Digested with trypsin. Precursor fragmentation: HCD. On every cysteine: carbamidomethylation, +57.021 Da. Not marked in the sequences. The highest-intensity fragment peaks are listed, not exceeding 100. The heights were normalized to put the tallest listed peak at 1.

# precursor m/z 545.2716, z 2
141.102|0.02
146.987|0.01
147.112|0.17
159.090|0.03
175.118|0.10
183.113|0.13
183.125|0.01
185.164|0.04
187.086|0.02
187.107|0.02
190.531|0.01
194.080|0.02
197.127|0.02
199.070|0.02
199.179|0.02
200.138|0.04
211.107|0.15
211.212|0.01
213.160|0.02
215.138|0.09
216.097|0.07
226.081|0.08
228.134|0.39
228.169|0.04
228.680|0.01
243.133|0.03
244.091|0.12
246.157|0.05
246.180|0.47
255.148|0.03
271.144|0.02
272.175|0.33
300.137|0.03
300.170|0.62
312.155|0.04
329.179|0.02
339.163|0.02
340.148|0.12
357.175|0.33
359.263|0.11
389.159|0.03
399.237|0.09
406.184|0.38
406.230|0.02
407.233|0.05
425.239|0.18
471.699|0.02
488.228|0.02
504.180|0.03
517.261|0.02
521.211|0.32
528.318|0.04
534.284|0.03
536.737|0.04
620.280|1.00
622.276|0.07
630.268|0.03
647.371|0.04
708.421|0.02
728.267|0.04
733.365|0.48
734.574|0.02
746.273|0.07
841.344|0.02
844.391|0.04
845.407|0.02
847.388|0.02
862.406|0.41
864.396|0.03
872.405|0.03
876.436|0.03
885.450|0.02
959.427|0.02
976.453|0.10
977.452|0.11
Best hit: LNEIVDCAR [very high]
Mass error: +0.2 ppm
Bond coverage: 8 of 8
Stretches of unproven order: none
Marked peaks:
175.118,y(1)
185.164,internal-IV-CO
200.138,a(2)
211.107,b(2)-NH3
213.160,internal-IV
215.138,internal-EI-CO
216.097,internal-NE-CO
226.081,internal-NE-H2O
228.134,b(2)
243.133,internal-EI
244.091,internal-NE
246.157,y(2)
329.179,a(3)
339.163,b(3)-H2O
340.148,b(3)-NH3
357.175,b(3)
389.159,y(3)-NH3
406.184,y(3)
504.180,y(4)-NH3
521.211,y(4)
620.280,y(5)
733.365,y(6)
844.391,b(7)
862.406,y(7)
959.427,y(8)-NH3
976.453,y(8)
977.452,y(8) 13C